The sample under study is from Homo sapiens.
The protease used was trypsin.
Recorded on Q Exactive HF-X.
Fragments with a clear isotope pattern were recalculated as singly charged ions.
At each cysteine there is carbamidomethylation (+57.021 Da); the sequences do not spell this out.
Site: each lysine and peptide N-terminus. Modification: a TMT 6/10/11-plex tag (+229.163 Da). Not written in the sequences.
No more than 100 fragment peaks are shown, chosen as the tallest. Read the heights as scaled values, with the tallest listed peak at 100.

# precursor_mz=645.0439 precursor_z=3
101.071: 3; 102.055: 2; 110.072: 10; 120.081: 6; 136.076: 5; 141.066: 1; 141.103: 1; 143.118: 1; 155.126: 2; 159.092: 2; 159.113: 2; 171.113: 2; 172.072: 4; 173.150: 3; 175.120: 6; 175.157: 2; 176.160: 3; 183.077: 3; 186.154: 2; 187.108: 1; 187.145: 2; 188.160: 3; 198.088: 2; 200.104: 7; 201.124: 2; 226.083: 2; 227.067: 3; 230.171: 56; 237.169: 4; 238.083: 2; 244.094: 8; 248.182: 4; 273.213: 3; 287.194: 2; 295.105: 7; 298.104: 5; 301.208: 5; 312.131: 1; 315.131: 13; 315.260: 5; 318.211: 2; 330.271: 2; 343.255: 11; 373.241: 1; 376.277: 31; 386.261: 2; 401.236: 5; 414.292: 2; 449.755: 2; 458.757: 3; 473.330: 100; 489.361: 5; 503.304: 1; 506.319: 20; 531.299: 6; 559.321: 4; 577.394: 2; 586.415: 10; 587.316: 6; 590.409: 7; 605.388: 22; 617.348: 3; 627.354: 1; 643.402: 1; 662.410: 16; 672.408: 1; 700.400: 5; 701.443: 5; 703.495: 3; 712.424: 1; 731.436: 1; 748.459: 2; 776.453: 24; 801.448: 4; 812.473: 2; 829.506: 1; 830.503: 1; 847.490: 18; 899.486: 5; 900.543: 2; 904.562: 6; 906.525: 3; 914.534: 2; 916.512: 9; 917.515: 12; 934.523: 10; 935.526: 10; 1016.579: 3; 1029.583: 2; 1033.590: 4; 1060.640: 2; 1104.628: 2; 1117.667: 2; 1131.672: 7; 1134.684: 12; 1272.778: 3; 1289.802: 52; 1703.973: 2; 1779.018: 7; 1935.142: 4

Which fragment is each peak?
376.277 y1 | 473.330 y2 | 237.169 y2(2+) | 586.415 y3 | 701.443 y4 | 829.506 y5 | 900.543 y6 | 343.255 b1 | 506.319 b2 | 605.388 b3 | 662.410 b4 | 776.453 b5 | 847.490 b6 | 934.523 b7 | 1033.590 b8 | 1104.628 b9 | 812.473 y5-NH3 | 627.354 y10-H2O(2+) | 916.512 b7-H2O | 315.260 a1 | 577.394 a3 | 748.459 a5 | 906.525 a7 | 143.118 internal VA-CO | 159.113 internal SV-CO | 171.113 internal VA | 172.072 internal GN | 187.108 internal SV | 200.104 internal AQ | 244.094 internal QD | 315.131 internal AQD | 101.071 immonium Q | 136.076 immonium Y | 230.171 whole tag | 935.526 b7 13C

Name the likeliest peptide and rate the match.
IYVGNASVAQDIPK
Est. probability: 99%